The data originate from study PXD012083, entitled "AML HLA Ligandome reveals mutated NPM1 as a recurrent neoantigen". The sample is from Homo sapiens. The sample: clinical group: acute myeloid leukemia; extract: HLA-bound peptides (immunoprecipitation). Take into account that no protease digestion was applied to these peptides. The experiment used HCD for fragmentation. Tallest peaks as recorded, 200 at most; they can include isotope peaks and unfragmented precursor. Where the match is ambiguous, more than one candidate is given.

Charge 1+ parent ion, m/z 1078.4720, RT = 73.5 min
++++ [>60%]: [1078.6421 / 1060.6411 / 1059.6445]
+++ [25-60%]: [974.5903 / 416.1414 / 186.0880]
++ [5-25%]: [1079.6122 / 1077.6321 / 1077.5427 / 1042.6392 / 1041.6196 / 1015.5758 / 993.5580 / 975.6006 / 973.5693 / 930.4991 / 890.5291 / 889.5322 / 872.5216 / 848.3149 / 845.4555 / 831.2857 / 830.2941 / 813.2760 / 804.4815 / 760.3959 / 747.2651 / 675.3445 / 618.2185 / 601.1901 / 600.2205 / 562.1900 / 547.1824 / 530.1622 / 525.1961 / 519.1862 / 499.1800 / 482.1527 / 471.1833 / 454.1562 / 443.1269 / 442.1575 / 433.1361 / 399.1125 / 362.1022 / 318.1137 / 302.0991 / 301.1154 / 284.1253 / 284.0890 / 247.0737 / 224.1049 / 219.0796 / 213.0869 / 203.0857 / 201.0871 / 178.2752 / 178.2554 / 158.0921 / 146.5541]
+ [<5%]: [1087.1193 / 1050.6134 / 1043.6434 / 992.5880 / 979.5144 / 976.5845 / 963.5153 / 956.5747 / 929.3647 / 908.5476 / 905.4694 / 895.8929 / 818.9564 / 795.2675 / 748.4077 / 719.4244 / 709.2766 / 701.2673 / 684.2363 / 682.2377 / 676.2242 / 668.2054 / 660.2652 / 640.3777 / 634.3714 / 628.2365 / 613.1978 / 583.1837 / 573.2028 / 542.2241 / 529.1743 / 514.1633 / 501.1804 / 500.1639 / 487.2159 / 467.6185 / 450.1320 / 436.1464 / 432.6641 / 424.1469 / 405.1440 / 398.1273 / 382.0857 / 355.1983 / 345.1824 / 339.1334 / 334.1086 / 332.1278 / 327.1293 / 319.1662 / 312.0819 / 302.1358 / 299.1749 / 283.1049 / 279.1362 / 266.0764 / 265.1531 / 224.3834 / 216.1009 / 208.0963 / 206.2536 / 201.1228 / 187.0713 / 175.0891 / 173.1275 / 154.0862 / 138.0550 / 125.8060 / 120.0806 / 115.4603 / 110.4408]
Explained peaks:
| m/z | ion |
|---|---|
| 186.0880 | b2 |
| 301.1154 | b3 |
| 416.1414 | b4 |
| 547.1824 | b5 |
| 618.2185 | b6 |
| 747.2651 | b7 |
| 848.3149 | b8 |
| 529.1743 | b5-H2O |
| 530.1622 | b5-NH3 |
| 601.1901 | b6-NH3 |
| 830.2941 | b8-H2O |
| 831.2857 | b8-NH3 |
| 929.3647 | b9-H2O |
| 158.0921 | a2 |
| 519.1862 | a5 |
| 284.1253 | int(AET-H2O) |
| 302.0991 | int(ADD) |
| 302.1358 | int(AET) |
| 318.1137 | int(DMA) |
| 332.1278 | int(MAE) |
| 362.1022 | int(DDM) |
Best candidate: NADDMAETVL (near certain)
PTMs: none; Calculated monoisotopic mass: 1077.4648 Da; Precursor error: -0.1 ppm; Matched intensity: 22%; Protein match: Cytoplasmic tRNA 2-thiolation protein 1 (CTU1, Q7Z7A3); Residues: 172-181; Taxon: Homo sapiens; Neutral mass: 1077.465 Da; Stretches of unproven order: N1-A2, V9-L10